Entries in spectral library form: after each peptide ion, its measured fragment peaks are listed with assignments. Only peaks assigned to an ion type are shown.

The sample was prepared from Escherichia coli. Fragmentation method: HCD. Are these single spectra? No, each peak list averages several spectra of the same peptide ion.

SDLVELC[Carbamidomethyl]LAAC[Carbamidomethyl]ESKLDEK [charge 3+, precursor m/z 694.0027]
147.113 : 15 y1
175.071 : 16 a2
185.165 : 34 LV-CO internal
203.066 : 43 b2
213.159 : 17 LV internal
215.139 : 23 EL-CO internal
243.133 : 8 EL internal
245.076 : 9 DE internal
258.144 : 36 y2-H2O
276.155 : 41 y2
288.155 : 11 a3
298.139 : 7 b3-H2O
316.150 : 100 b3
345.159 : 19 C[Carbamidomethyl]LA internal
385.153 : 31 ELC[Carbamidomethyl]-H2O internal
391.181 : 15 y3
403.165 : 22 ELC[Carbamidomethyl] internal
415.219 : 13 b4
504.266 : 13 y4
540.259 : 7 y9 2+
575.772 : 6 y10 2+
712.329 : 22 y12 2+
719.392 : 17 y6
720.386 : 7 y6 13C
768.872 : 20 y13 2+
824.390 : 11 y14-H2O 2+
833.393 : 25 y14 2+
848.433 : 10 y7
882.929 : 15 y15 2+
939.464 : 7 y16 2+
1008.465 : 29 y8
1079.502 : 46 y9
1150.539 : 52 y10
1263.623 : 24 y11
1423.653 : 13 y12
Assignment confidence: 0.99

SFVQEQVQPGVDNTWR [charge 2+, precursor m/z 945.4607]
175.119 : 22 y1
207.113 : 65 a2
235.107 : 93 b2
247.144 : 3 FV internal
316.166 : 10 b3-H2O
334.176 : 40 b3
356.192 : 9 QVQ internal
361.198 : 12 y2
375.202 : 6 FVQ internal
434.240 : 5 a4
444.224 : 7 b4-H2O
445.206 : 8 b4-NH3
462.235 : 24 b4
504.244 : 3 FVQE internal
563.283 : 6 a5
573.267 : 19 b5-H2O
574.256 : 7 b5-NH3
576.288 : 48 y4
591.277 : 33 b5
691.314 : 35 y5
701.324 : 13 b6-H2O
702.313 : 10 b6-NH3
719.336 : 24 b6
769.870 : 4 y13-H2O 2+
790.391 : 6 y6
800.393 : 10 b7-H2O
801.383 : 10 b7-NH3
818.403 : 29 b7
847.404 : 22 y7
926.449 : 6 y8-H2O
927.432 : 13 y8-NH3
1054.506 : 21 y9-H2O
1055.493 : 52 y9-NH3
1072.516 : 100 y9
1171.585 : 68 y10
1281.630 : 2 y11-H2O
1282.617 : 13 y11-NH3
1299.643 : 43 y11
1410.671 : 5 b13-H2O
1411.667 : 7 b13-H2O 13C
1428.686 : 43 b13
1539.724 : 7 y13-NH3
1556.745 : 15 y13
Assignment confidence: 0.99

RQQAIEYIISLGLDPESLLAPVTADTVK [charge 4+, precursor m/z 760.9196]
102.056 : 4 imm. E
129.103 : 6 y1-H2O
136.076 : 49 imm. Y
147.113 : 7 y1
169.134 : 11 PV-CO internal
197.129 : 7 PV internal
199.108 : 7 PE-CO internal
213.087 : 3 DP internal
227.103 : 19 PE internal
229.119 : 3 LD internal
258.145 : 7 y5-H2O 2+
286.140 : 6 GLD internal
296.125 : 13 PES-H2O internal
298.177 : 4 PVT internal
314.135 : 16 PES internal
342.130 : 4 DPE internal
347.230 : 7 y3
363.699 : 8 b6 2+
399.224 : 10 LGLD internal
415.735 : 19 y8 2+
427.220 : 10 PESL internal
429.162 : 3 DPES internal
445.231 : 26 b7 2+
462.256 : 6 y4
484.239 : 8 PVTAD internal
501.773 : 18 b8 2+
533.294 : 6 y5
540.305 : 8 PESLL internal
558.316 : 5 b9 2+
585.289 : 5 PVTADT internal
592.826 : 9 b10-H2O 2+
597.349 : 10 b5
601.831 : 7 b10 2+
634.342 : 22 y6
720.903 : 6 y14 2+
726.391 : 56 b6
733.411 : 8 y7
812.455 : 4 y8-H2O
830.464 : 100 y8
861.460 : 5 a7
889.455 : 78 b7
901.501 : 46 y9
974.544 : 14 a8
1002.539 : 56 b8
1014.586 : 28 y10
1087.630 : 4 a9
1115.624 : 12 b9
1127.670 : 7 y11
1184.644 : 22 b10-H2O
1202.655 : 7 b10
1214.702 : 9 y12
1315.737 : 3 b11
1440.797 : 10 y14
1600.874 : 8 b14
Assignment confidence: 0.99

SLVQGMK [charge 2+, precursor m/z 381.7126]
101.071 : 3 imm. Q
104.053 : 8 imm. M
129.102 : 20 y1-H2O
130.086 : 12 y1-NH3
147.113 : 25 y1
158.092 : 3 QG-CO internal
173.128 : 100 a2
183.113 : 2 b2-H2O
185.165 : 6 LV-CO internal
186.088 : 3 QG internal
201.123 : 21 b2
213.160 : 1 LV internal
228.134 : 6 VQ internal
260.143 : 1 y2-H2O
278.153 : 6 y2
285.156 : 14 VQG internal
317.128 : 3 QGM internal
335.175 : 21 y3
416.196 : 1 VQGM internal
445.223 : 7 y4-H2O
446.207 : 13 y4-NH3
463.233 : 11 y4
562.302 : 34 y5
675.386 : 2 y6
Assignment confidence: 0.99

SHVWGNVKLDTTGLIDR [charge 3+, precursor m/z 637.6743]
159.093 : 4 imm. W
171.114 : 6 GL internal
172.073 : 7 GN internal
175.120 : 27 y1
197.105 : 10 a2
207.089 : 4 b2-H2O
225.100 : 100 b2
271.142 : 6 GNV internal
286.158 : 4 VW internal
306.158 : 5 b3-H2O
324.169 : 43 b3
358.153 : 8 WGN internal
403.233 : 5 y3
498.307 : 6 y4-H2O
510.250 : 4 b4
566.325 : 7 y10 2+
573.340 : 14 y5
608.667 : 4 y16 3+
674.388 : 13 y6
681.309 : 10 b6
701.394 : 12 y13 2+
752.389 : 4 a7
763.364 : 3 b7-NH3
775.436 : 25 y7
780.380 : 15 b7
785.422 : 3 y14-H2O 2+
785.923 : 5 y14-NH3 2+
794.433 : 32 y14 2+
835.460 : 3 y15-NH3 2+
843.967 : 28 y15 2+
844.469 : 32 y15 2+ 13C
890.463 : 40 y8
1003.547 : 44 y9
1131.645 : 17 y10
1401.779 : 4 y13
Assignment confidence: 0.99

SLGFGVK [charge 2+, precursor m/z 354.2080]
120.081 : 15 imm. F
129.102 : 18 y1-H2O
130.086 : 7 y1-NH3
143.118 : 4 LG-CO internal
147.113 : 16 y1
171.113 : 2 LG internal
173.128 : 100 a2
201.123 : 10 b2
240.134 : 1 b3-H2O
246.181 : 4 y2
258.145 : 1 b3
262.118 : 17 GFG internal
303.203 : 10 y3
361.187 : 3 GFGV internal
450.271 : 4 y4
507.292 : 47 y5
620.377 : 4 y6
Assignment confidence: 0.99